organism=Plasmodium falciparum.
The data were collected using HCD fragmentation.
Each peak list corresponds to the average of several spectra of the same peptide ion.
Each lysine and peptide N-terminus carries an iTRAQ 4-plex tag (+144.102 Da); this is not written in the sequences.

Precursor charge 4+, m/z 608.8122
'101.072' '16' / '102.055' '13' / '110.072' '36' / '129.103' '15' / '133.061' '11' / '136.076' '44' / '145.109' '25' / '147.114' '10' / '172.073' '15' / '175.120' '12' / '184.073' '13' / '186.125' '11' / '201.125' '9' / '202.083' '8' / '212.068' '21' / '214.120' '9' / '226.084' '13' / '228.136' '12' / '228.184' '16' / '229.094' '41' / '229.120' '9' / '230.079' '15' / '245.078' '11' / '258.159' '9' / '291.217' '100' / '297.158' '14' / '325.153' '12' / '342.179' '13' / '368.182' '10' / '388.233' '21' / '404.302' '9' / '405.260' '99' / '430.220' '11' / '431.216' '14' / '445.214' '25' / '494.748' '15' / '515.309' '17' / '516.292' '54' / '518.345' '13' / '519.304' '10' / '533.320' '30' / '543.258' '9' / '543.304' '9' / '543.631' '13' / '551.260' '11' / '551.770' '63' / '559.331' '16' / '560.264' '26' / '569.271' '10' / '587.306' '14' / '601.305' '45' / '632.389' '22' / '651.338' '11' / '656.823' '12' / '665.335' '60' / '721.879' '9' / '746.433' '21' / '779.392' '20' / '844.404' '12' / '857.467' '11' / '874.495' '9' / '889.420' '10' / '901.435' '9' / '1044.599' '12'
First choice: NNHQNHVNVQIDENVQNK (0.99)
PTMs: only the fixed ones; Molecular formula: C95[13C]6H162N34[15N]2O34; Theoretical neutral mass: 2431.2196 Da; Share of listed intensity explained: 63%; Bond coverage: 12 of 17; Order taken from the database: N1-H6
Annotation:
ion	m/z
y1	291.217
y2	405.260
y3	533.320
y4	632.389
y5	746.433
b6	889.420
b6^2	445.214
b7^2	494.748
b8^2	551.770
b8^3	368.182
b9^2	601.305
b10^2	665.335
b11^2	721.879
b12^2	779.392
y2-17	388.233
y3-18	515.309
y3-17	516.292
y6-18	857.467
b8-17^2	543.258
b10-17^2	656.823
int(VN-28)	186.125
int(ID-28)	201.125
int(VN)	214.120
int(VQ)	228.136
int(ID)	229.120
int(DE)	245.078
int(NVQ)	342.179
imm. Q	101.072
imm. E	102.055
imm. H	110.072
whole tag	145.109